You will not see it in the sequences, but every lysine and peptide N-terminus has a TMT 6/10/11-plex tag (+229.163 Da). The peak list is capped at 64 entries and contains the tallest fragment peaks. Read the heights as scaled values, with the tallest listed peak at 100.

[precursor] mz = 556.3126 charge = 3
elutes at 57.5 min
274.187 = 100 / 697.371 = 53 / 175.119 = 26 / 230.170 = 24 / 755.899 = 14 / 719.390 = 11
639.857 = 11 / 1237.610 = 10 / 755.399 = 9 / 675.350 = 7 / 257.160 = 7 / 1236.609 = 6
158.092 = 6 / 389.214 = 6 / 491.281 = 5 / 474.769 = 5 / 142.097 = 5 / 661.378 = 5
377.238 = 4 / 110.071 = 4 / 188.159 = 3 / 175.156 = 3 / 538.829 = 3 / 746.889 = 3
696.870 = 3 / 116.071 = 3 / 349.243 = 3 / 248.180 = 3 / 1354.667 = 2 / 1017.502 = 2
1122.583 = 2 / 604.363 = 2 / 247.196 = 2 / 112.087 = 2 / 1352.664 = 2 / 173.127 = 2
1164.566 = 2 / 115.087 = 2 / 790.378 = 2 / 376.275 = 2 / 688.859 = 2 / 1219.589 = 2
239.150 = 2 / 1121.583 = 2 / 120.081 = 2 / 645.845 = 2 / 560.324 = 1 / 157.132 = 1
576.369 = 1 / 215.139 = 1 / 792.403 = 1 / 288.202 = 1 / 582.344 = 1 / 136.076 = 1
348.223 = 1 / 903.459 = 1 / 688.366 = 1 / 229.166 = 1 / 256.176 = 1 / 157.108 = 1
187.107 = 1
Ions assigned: {"274.19": "y2", "697.37": "b8(2+)", "175.12": "y1", "230.17": "whole tag", "719.39": "b4", "639.86": "b7(2+)", "675.35": "DKSD internal", "257.16": "y2-17", "158.09": "y1-17", "389.21": "y3", "491.28": "b2", "474.77": "y6(2+)", "377.24": "b1", "538.83": "b5(2+)", "349.24": "a1", "604.36": "b3", "112.09": "Imm-R-17", "688.86": "b8-17(2+)", "120.08": "Imm-F", "645.85": "y9(2+)", "560.32": "DKS internal", "576.37": "a3", "582.34": "b6(2+)", "688.37": "b8-18(2+)", "256.18": "y2-18", "157.11": "y1-18"}
Suggested sequence: FNLDKSDDVR [0.99]
Modifications: only the fixed ones
Share of listed intensity explained: 73%
Cleavages seen: 9 of 9
Organism: Plasmodium falciparum
Termini: one end was not made by the enzyme

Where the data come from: Organism(s): Plasmodium falciparum. Sample details: material: schizont-infected erythrocytes; genotype: PfAIP-2xFKBP-GFP with mCherry-FRB-BirA* ligase; extract: streptavidin enrichment of biotinylated proteins; method: TMT labelling, nanoLC-MS/MS Q Exactive Plus, positive DDA; mixed samples: rapalog-treated and untreated. Enzyme: trypsin.